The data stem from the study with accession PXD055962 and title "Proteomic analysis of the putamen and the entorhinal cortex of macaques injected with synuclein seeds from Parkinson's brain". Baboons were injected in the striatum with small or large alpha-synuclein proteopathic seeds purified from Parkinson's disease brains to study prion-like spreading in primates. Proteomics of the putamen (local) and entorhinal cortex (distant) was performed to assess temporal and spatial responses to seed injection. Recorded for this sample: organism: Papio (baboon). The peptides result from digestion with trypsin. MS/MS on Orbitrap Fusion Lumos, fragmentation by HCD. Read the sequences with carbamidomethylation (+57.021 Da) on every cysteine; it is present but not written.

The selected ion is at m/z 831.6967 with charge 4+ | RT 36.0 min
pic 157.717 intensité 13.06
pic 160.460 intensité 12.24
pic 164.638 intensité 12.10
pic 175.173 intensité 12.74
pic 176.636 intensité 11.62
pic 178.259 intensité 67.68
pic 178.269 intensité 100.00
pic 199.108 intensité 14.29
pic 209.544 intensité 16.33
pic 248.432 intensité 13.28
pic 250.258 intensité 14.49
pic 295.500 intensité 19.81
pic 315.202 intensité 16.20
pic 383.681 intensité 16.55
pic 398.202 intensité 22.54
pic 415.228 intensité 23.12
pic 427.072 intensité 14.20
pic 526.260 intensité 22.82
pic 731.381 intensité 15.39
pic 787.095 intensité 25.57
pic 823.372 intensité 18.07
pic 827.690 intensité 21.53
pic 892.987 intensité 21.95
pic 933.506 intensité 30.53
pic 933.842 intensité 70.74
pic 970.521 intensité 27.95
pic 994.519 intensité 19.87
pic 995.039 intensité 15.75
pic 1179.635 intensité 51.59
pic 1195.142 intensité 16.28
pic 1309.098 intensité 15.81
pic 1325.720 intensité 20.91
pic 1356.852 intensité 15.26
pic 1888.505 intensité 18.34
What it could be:
- TPAQQPGSAKPPTQQVGTPKPLAQQSGLQSPAK | 60%
- something unlisted | 40%
Fragment ions: {"y_28 3+ M+1": 933.842, "y_23 2+": 1179.635, "y_28 3+": 933.506, "b_5": 526.260, "b_4": 398.202, "y_3": 315.202, "b_2": 199.108}